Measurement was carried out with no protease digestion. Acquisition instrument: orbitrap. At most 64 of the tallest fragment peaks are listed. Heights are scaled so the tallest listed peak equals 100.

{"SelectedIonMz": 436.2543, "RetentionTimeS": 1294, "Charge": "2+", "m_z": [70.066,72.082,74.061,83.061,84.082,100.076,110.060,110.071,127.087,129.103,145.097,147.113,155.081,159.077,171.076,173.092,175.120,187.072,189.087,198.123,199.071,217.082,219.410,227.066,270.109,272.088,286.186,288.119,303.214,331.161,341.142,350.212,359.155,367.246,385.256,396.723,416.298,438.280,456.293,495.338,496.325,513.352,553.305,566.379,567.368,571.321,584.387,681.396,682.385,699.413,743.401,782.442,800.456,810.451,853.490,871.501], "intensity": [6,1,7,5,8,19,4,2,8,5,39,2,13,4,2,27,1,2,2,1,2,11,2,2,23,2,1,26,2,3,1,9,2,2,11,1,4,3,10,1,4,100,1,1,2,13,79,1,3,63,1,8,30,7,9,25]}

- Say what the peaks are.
  70.066,Imm-P
74.061,Imm-T
84.082,Imm-K-17
129.103,y1-18
145.097,a2
147.113,y1
155.081,b2-18
159.077,int(DA-28)
173.092,b2
187.072,int(DA)
189.087,int(TD-28)
199.071,int(TD-18)
217.082,int(TD)
270.109,b3-18
286.186,y2-17
288.119,b3
303.214,y2
331.161,a4
341.142,b4-18
350.212,y6^2+
359.155,b4
367.246,int(PLR)
416.298,y3
438.280,int(APLR)
495.338,y4-18
496.325,y4-17
513.352,y4
567.368,y5-17
584.387,y5
681.396,y6-18
682.385,y6-17
699.413,y6
782.442,y7-18
800.456,y7
871.501,precursor

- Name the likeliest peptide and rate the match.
  ATDAPLRK
Posterior probability: 99%
Runners-up: none